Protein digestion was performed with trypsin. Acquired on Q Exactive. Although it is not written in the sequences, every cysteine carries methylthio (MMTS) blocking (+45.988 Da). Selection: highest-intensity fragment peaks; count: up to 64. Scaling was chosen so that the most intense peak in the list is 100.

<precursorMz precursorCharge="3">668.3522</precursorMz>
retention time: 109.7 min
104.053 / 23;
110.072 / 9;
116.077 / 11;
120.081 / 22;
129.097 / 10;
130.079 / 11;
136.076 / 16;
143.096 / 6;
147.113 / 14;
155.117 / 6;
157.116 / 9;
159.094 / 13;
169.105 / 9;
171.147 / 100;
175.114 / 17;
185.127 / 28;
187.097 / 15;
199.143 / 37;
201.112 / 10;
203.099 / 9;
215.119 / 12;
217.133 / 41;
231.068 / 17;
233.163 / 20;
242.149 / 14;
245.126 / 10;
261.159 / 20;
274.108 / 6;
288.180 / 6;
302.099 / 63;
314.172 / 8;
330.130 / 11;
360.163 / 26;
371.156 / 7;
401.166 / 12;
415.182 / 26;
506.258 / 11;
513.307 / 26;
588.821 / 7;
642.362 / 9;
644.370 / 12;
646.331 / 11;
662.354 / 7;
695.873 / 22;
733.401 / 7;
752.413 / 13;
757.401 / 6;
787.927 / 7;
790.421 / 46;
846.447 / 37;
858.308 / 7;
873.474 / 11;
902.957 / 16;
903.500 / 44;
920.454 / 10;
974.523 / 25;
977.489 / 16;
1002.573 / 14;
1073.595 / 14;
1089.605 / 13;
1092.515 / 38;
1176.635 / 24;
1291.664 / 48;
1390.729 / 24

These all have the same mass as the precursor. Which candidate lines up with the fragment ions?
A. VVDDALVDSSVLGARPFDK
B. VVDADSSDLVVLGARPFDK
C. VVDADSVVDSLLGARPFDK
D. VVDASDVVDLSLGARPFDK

Final answer: A, VVDDALVDSSVLGARPFDK. Compare the matched b and y ions: 19 for A, 11 for B, 10 for C and 9 for D.

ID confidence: 0.99
Assigned peaks: y1 +K = 147.113; y4 +PFD = 506.258; y5 +R = 662.354; y6 +A = 733.401; y7 +G = 790.421; y8 +L = 903.500; y9 +V = 1002.573; y10 +S = 1089.605; y11 +S = 1176.635; y11 2+ = 588.821; y12 +D = 1291.664; y12 2+ = 646.331; y13 +V = 1390.729; y13 2+ = 695.873; y14 2+ +L = 752.413; y15 2+ +A = 787.927; y17 2+ +DD = 902.957; b2 +VV = 199.143; b3 +D = 314.172; b18-NH3 2+ = 920.454; a2 = 171.147; AL internal = 185.127; PF-CO internal = 217.133; LGA internal = 242.149; PF internal = 245.126; DDA internal = 302.099; VDD internal = 330.130; VDDA internal = 401.166; DDAL internal = 415.182; imm F = 120.081